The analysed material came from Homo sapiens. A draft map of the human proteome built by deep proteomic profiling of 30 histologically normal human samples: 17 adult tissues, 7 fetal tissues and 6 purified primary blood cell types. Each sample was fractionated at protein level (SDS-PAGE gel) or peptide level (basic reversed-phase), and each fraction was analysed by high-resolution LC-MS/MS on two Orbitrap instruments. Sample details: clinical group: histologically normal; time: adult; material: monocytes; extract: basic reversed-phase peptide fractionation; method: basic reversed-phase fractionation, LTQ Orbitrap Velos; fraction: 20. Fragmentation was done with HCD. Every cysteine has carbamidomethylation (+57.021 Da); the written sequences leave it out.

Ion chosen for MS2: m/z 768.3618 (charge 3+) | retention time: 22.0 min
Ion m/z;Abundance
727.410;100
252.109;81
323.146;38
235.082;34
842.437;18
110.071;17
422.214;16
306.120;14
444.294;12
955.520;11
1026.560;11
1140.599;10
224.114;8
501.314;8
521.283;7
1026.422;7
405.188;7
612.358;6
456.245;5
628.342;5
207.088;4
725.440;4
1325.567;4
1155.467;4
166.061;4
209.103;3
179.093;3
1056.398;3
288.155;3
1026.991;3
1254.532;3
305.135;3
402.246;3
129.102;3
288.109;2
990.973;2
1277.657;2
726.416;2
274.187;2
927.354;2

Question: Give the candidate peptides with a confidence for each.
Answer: {"NHAVVCQGCHNAIDPEVQRV": "99%"}

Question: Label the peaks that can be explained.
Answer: 274.187 is y2+; 402.246 is y3+; 501.314 is y4+; 727.410 is y6+; 842.437 is y7+; 955.520 is y8+; 1026.560 is y9+; 1140.599 is y10+; 1277.657 is y11+; 990.973 is y17++; 252.109 is b2+; 323.146 is b3+; 422.214 is b4+; 521.283 is b5+; 405.188 is b7++; 1026.422 is b9+; 235.082 is b2-NH3+; 305.135 is b3-H2O+; 306.120 is b3-NH3+; 224.114 is a2+; 209.103 is int HA; 110.071 is imm(H)

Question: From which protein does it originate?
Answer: Testin (TES, Q9UGI8), residues 356 to 375.

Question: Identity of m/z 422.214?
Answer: The ion at m/z 422.214 is b4+, corresponding to the first 4 residues (NHAV), charge 1+.

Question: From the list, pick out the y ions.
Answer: y2, y3, y4, y6, y7, y8, y9, y10, y11 and y17.

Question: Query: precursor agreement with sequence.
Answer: Using the theoretical m/z of 768.3638, one obtains an error of -2.6 ppm.